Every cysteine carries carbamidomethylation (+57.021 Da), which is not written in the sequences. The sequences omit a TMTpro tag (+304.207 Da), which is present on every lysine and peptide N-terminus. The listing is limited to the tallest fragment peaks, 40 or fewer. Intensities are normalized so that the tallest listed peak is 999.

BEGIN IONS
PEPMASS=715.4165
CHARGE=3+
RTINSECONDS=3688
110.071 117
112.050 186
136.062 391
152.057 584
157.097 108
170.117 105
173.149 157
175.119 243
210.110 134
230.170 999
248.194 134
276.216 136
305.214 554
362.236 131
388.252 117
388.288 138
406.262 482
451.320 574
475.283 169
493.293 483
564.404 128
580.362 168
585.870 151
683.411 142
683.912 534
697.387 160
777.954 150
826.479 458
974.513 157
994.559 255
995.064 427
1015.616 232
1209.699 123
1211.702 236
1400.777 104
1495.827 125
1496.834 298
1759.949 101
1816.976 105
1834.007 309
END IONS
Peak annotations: 305.214 -> intact tag, 406.262 -> b1, 451.320 -> y1, 475.283 -> b2-H2O, 493.293 -> b2, 580.362 -> y2, 585.870 -> y5^2, 777.954 -> y9^2, 826.479 -> y10^2, 974.513 -> b7
Sequence: TSPPATDTGKEK (prob. 0.99)
Elemental formula: C75[13C]21H161N17[15N]6O30
Theoretical neutral mass: 2143.2306 Da
Error: -1.4 ppm
Explained intensity: 32%
Cleavages seen: 6 of 11
Protein's organism: Homo sapiens
Order taken from the database: P4-D7, T8-K10

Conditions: The specimen is from Homo sapiens. The digestion used trypsin. Acquisition details: instrument Orbitrap Exploris 480, fragmentation HCD.